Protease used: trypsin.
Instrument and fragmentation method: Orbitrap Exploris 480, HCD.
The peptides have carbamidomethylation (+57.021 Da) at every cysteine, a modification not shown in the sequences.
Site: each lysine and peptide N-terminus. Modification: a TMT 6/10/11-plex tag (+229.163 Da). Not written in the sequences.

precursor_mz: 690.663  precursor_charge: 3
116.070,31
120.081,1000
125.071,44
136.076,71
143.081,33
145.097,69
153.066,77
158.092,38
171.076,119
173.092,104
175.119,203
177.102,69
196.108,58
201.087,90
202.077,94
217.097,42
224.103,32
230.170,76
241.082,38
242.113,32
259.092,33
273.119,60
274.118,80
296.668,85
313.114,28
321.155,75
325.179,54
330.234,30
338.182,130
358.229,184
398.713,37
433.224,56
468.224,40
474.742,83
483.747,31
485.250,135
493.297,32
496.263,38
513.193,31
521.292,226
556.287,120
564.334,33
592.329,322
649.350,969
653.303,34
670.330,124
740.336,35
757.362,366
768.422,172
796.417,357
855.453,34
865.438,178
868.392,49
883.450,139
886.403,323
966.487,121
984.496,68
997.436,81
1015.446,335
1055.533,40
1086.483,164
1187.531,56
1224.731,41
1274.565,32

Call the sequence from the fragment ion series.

The 3+ precursor at m/z 690.663 corresponds to a neutral mass of 2068.967 Da.

y-ion series, C-terminus onward, starting at 19.018 (water plus a proton):
y1 175.119: +156.101 = R
y2 338.182: +163.063 = Y
y3 485.250: +147.068 = F
y4 556.287: +71.037 = A
y5 670.330: +114.043 = N
y6 757.362: +87.032 = S
y7 886.403: +129.041 = E
y8 1015.446: +129.043 = E
y9 1086.483: +71.037 = A
y10 1187.531: +101.048 = T
y11 1274.565: +87.034 = S
Remaining mass between the last y ion and MH+: 795.41 = an unresolved gap

Starting from a proton (1.007), the b series reads from the N-terminus:
b1 358.229: +357.222 = Q with the terminal +229.16
b2 521.292: +163.063 = Y
b3 592.329: +71.037 = A
b4 649.350: +57.021 = G
b5 796.417: +147.067 = F
b6 883.450: +87.033 = S
b7 984.496: +101.046 = T
b8 1055.533: +71.037 = A

The spectrum matches QYAGFSTAEESNAFYR, whose calculated mass is 2068.969 Da.

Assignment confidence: 99%
Interpreted peaks: 120.081 is imm(F), 649.350 is b4, 757.362 is y6, 796.417 is b5, 1015.446 is y8, 886.403 is y7, 592.329 is b3, 521.292 is b2, 175.119 is y1, 358.229 is b1, 865.438 is b6-H2O, 768.422 is a5, 1086.483 is y9, 883.450 is b6, 485.250 is y3, 338.182 is y2, 670.330 is y5, 966.487 is b7-H2O, 556.287 is y4, 173.092 is int TA, 201.087 is int AE, 997.436 is y8-H2O, 230.170 is intact tag, 321.155 is y2-NH3, 136.076 is imm(Y), 145.097 is int TA-CO, 984.496 is b7, 273.119 is int SNA, 1187.531 is y10, 868.392 is y7-H2O, 468.224 is y3-NH3, 1055.533 is b8, 241.082 is int EE-H2O, 158.092 is y1-NH3, 740.336 is y6-NH3, 653.303 is y5-NH3, 855.453 is a6, 259.092 is int EE, 564.334 is a3, 1274.565 is y11, 493.297 is a2, 330.234 is a1